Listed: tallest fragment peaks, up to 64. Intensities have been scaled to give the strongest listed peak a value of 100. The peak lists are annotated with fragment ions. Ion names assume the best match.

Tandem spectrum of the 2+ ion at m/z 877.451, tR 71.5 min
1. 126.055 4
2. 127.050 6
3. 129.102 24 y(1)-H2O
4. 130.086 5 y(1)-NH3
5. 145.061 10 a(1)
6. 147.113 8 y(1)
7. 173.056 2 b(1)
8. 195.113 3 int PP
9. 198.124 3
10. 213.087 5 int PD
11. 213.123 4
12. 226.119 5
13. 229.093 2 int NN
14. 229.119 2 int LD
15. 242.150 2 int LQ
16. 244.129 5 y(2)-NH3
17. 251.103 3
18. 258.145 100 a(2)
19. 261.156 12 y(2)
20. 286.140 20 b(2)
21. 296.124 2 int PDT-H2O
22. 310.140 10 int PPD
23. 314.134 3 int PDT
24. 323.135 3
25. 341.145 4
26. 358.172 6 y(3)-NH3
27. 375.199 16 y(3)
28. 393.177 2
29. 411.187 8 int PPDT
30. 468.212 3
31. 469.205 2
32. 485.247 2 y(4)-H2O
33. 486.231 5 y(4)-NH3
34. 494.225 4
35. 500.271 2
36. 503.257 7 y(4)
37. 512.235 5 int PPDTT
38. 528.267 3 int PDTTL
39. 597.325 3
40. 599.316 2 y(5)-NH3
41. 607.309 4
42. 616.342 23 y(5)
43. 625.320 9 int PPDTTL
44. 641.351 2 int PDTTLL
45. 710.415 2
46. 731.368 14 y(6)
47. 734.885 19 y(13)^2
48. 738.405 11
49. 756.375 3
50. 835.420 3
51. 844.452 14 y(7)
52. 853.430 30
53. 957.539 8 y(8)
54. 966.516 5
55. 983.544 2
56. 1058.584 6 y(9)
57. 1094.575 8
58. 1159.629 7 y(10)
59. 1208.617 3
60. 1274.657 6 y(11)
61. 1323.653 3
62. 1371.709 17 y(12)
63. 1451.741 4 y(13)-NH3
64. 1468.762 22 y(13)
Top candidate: [Carbamidomethyl]-DLPPDTTLLDLQNNK
Estimated confidence: 80%
Other possibilities: D[Carbamidomethyl]LPPDTTLLDLQNNK, probability 10%
From protein: Decorin (DCN, P07585)
Position in protein: 78-92
Measured neutral mass: 1752.887 Da

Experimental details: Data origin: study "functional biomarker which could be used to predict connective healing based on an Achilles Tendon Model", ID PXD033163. The sample was sourced from Homo sapiens. Conditions of this sample: material: Achilles tendon biopsy; clinical group: acute Achilles tendon rupture; method: C18 nanoLC, Q Exactive HF, data-dependent HCD. Cleaved with trypsin. Tandem mass spectra were obtained by HCD.